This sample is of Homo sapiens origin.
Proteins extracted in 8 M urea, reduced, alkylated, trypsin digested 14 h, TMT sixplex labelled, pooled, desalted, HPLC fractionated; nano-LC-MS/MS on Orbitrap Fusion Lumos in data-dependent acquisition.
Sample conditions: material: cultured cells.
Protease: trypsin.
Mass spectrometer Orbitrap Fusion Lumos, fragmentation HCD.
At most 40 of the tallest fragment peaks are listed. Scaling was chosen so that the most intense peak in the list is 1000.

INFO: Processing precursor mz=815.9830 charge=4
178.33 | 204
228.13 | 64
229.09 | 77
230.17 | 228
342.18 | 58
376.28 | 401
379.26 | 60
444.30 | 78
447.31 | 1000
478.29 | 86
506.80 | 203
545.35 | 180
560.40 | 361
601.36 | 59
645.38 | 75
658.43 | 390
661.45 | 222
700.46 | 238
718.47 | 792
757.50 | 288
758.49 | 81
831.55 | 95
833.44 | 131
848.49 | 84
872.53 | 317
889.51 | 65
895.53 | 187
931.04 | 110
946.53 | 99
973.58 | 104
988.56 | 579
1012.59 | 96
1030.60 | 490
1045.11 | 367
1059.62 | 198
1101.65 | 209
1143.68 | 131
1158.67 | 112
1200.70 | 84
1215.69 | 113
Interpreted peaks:
376.28	y1
447.31	y2
560.40	y3
661.45	y4
718.47	y5
831.55	y6
444.30	b2
545.35	b3
658.43	b4
757.50	b5
872.53	b6
973.58	b7
1030.60	b8
1143.68	b9
1200.70	b10
895.53	b13++
931.04	b14++
988.56	b15++
1045.11	b16++
1101.65	b17++
1158.67	b18++
1215.69	b19++
700.46	y5-H2O
1012.59	b8-H2O
228.13	int IN
229.09	int NN
342.18	int INN
645.38	int TK[TMT6plex]AD
230.17	tag ion
Sequences that fit:
1. [TMT6plex]-TLTIVDTGIGMTK[TMT6plex]ADLINNLGTIAK[TMT6plex], low, 50%
2. [TMT6plex]-TLTLVDTGIGMTK[TMT6plex]ADLINNLGTIAK[TMT6plex], low, 50%
The I/L forms fit the peaks equally well.
Measured neutral mass: 3259.903 Da